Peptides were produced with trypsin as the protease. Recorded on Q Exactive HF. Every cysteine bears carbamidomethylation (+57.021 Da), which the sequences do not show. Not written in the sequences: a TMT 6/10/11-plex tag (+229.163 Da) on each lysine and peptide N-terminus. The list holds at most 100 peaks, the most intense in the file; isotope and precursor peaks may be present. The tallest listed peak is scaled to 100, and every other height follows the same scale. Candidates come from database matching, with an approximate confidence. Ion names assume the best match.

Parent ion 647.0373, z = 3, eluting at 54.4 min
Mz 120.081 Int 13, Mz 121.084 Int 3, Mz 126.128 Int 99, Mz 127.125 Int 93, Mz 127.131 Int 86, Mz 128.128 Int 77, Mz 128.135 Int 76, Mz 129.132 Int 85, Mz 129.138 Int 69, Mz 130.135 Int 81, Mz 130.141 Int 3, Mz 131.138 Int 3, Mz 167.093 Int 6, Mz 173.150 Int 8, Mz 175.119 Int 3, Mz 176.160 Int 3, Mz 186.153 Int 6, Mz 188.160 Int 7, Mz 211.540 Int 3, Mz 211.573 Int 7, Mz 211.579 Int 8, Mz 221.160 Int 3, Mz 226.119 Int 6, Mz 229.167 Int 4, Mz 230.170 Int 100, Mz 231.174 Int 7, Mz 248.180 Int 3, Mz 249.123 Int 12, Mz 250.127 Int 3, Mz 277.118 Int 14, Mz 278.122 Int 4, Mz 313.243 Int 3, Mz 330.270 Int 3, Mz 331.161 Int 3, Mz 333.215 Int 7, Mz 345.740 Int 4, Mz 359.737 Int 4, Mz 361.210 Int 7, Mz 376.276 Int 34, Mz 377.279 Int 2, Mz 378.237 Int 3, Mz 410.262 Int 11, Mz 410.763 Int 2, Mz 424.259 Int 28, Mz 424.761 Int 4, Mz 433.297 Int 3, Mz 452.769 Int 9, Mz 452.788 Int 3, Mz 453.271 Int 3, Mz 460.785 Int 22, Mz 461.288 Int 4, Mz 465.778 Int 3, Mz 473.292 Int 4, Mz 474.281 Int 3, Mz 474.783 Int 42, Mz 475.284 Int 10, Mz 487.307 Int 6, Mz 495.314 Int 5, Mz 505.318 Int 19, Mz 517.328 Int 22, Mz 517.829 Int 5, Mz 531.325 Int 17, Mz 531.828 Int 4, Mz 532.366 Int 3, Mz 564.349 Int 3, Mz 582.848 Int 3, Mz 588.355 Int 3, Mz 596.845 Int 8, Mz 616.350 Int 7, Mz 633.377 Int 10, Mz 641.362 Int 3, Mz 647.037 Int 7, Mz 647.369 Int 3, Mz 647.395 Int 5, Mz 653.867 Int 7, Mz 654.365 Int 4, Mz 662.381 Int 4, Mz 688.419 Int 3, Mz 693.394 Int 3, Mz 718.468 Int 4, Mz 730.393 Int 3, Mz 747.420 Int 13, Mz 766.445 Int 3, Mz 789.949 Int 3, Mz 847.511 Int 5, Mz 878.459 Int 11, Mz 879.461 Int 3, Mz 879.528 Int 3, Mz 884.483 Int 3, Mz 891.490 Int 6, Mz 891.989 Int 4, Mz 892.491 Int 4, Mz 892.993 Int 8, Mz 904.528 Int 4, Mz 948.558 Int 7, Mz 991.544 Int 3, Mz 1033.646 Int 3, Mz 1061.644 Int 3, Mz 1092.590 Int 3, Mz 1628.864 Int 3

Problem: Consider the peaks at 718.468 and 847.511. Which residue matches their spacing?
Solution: The step is 129.043; glutamate (E) has residue mass 129.043 and matches it.

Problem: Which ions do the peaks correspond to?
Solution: y1 +K 376.276, y2 +E 505.318, y3 +Q 633.377, y4 +N 747.420, y5 +M 878.459, y6 +I 991.544, y7 +T 1092.590, y9 2+ +KE 789.949, b1 +M 361.210, b2 +K 718.468, b2 2+ 359.737, b3 +E 847.511, b3 2+ 424.259, b4 +T 948.558, b4 2+ 474.783, b5 +I 1061.644, b5 2+ 531.325, b6 2+ +M 596.845, b7 2+ +N 653.867, y2-H2O 487.307, y3-NH3 616.350, y4-NH3 730.393, b4-H2O 2+ 465.778, a1 333.215, a5 1033.646, precursor-NH3 3+ 641.362, precursor 3+ 647.037, KET internal 588.355, tag ion 230.170, reporter 126.128, reporter 127.125, reporter 127.131, reporter 128.128, reporter 128.135, reporter 129.132, reporter 129.138, reporter 130.135, reporter 130.141, reporter 131.138, tag ion isotope 231.174, y1 isotope 377.279, b3 2+ isotope 424.761, b4 2+ isotope 475.284, b5 2+ isotope 531.828, precursor 3+ isotope 647.369, b7 2+ isotope 654.365, y5 isotope 879.461

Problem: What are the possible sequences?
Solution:
* MKETIMNQEK (0.99)

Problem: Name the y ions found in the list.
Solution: y1, y2, y3, y4, y5, y6, y7 and y9.

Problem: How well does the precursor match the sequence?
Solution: A theoretical m/z of 647.0368 puts the error at +0.7 ppm.

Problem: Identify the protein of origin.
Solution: Transcription factor BTF3 (Btf3, Q64152), residues 43 to 52.